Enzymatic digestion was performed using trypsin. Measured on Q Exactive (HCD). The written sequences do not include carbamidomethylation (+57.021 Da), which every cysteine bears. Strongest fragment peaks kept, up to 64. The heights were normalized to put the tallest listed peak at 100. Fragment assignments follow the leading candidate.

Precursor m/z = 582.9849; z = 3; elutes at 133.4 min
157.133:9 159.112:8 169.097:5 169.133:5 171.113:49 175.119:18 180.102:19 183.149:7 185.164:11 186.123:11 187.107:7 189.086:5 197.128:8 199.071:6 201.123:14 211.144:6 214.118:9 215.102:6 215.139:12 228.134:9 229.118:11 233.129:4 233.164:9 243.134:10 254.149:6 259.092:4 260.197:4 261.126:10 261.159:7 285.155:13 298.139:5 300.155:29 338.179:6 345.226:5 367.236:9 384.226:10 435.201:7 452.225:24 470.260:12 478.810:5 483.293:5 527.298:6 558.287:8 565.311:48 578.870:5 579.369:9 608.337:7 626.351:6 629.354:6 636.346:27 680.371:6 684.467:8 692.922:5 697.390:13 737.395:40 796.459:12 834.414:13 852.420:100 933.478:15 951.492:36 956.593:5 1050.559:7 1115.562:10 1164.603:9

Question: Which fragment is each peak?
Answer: [(175.12, "y1 +R"), (338.18, "y2 +Y"), (452.23, "y3 +N"), (565.31, "y4 +I"), (636.35, "y5 +A"), (737.40, "y6 +T"), (852.42, "y7 +D"), (951.49, "y8 +V"), (1050.56, "y9 +V"), (1164.60, "y10 +N"), (171.11, "b2 +AV"), (300.16, "b3 +E"), (470.26, "b5 +LG"), (697.39, "b7 +IN"), (796.46, "b8 +V"), (435.20, "y3-NH3"), (834.41, "y7-H2O"), (933.48, "y8-H2O"), (186.12, "internal NV-CO"), (187.11, "internal VD-CO"), (201.12, "internal VE-CO"), (214.12, "internal NV"), (215.10, "internal VD"), (215.14, "internal EL-CO"), (228.13, "internal IN"), (229.12, "internal VE"), (243.13, "internal EL"), (285.16, "internal GIN"), (384.23, "internal GINV")]

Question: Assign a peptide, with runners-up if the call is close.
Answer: AVELGINVVDTAINYR - 0.99

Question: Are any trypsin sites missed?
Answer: It has none.

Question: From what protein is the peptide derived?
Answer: NADP-dependent oxidoreductase domain-containing protein (aq_323, O66660), residues 38 to 53.

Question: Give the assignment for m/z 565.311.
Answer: Identity of m/z 565.311: y4 - the last 4 residues (INYR), charge 1+.

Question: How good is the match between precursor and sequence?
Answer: Error in ppm: +1.0 (calculated m/z 582.9843).